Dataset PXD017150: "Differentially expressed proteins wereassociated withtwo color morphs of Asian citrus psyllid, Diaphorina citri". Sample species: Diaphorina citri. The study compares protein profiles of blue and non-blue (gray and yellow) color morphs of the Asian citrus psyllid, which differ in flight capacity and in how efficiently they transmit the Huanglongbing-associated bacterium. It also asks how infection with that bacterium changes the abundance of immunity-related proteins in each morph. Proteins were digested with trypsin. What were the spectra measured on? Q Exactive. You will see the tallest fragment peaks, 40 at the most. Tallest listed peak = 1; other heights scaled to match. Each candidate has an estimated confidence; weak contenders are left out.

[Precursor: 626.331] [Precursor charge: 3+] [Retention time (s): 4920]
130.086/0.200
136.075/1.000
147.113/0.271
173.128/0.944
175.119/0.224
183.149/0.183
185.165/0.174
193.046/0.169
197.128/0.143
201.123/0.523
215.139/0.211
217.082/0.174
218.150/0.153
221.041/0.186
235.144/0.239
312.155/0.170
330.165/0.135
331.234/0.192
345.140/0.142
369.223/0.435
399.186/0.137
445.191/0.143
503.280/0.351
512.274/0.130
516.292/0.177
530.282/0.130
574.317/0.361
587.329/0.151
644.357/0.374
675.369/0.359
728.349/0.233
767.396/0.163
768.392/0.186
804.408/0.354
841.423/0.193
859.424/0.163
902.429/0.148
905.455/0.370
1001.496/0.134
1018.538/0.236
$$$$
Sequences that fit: {"SLTDIDTILTETAGDLAK": "secure"}
Mods: none; Molecular formula: C80H137N19O32; Explained intensity: 60%; Observed mass: 1875.971 Da; Residues whose order the peaks leave open: S1-L2, T3-I5, D6-I8, G14-D15
Fragment ions: 130.086 [y1-NH3], 147.113 [y1], 173.128 [a2], 197.128 [internal-LT-H2O], 201.123 [b2], 215.139 [internal-LT], 217.082 [internal-TD], 218.150 [y2], 312.155 [internal-LTD-H2O], 330.165 [internal-LTD], 331.234 [y3], 345.140 [internal-TAGD], 399.186 [b4-H2O], 445.191 [internal-TDID], 503.280 [y5], 512.274 [b5-H2O], 530.282 [b5], 574.317 [y6], 675.369 [y7], 728.349 [b7-H2O], 804.408 [y8], 841.423 [b8-H2O], 905.455 [y9], 1018.538 [y10]